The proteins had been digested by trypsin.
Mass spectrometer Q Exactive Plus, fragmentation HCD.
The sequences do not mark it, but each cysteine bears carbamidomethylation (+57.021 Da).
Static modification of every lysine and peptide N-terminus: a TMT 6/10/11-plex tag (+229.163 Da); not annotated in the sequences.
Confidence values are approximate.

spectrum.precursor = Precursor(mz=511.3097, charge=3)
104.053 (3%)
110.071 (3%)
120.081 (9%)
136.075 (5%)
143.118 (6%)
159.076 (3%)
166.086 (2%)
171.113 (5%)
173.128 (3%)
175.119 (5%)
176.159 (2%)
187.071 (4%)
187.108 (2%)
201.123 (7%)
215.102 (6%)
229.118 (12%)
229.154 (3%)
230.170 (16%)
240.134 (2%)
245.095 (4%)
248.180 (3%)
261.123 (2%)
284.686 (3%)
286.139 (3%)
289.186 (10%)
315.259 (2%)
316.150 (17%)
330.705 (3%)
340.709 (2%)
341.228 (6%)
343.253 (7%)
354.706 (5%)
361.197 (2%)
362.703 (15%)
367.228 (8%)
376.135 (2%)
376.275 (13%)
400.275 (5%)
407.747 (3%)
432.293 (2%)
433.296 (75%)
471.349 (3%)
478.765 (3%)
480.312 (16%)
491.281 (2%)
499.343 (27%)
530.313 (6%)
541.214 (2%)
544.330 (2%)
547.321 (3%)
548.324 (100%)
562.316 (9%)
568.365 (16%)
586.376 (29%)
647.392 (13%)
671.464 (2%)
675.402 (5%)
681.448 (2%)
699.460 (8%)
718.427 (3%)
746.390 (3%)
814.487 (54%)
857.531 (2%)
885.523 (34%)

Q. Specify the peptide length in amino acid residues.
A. Length: 11 residues.

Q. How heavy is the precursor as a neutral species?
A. Subtract 1.00728 from the m/z and multiply the result by 3: 1530.907 Da.

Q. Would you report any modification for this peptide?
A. None.

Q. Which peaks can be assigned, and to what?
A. 143.118 int AV-CO; 159.076 int DA-CO; 171.113 int AV; 173.128 int SL-CO; 187.071 int DA; 187.108 int VS; 201.123 int SL; 215.102 int VD; 229.118 int LD; 230.170 tag ion; 286.139 int DAV; 315.259 a1; 316.150 int SLD; 343.253 b1; 376.275 y1; 400.275 b2; 433.296 y2; 471.349 a3; 499.343 b3; 530.313 y3-H2O; 548.324 y3; 568.365 b4-H2O; 586.376 b4; 647.392 y4; 671.464 a5; 681.448 b5-H2O; 699.460 b5; 718.427 y5; 814.487 b6; 857.531 a7; 885.523 b7

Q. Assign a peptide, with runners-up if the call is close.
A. IGVSLDAVDGK 99%

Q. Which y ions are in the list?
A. y1, y2, y3, y4 and y5.

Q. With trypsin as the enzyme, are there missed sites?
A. Zero.

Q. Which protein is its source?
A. 1-(5-phosphoribosyl)-5-[(5-phosphoribosylamino)methylideneamino] imidazole-4-carboxamide isomerase (hisA, A0A6P1ZFK2), residues 128 to 138.

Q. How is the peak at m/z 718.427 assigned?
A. Ion y5 is the peak at m/z 718.427: the last 5 residues (AVDGK), charge 1+.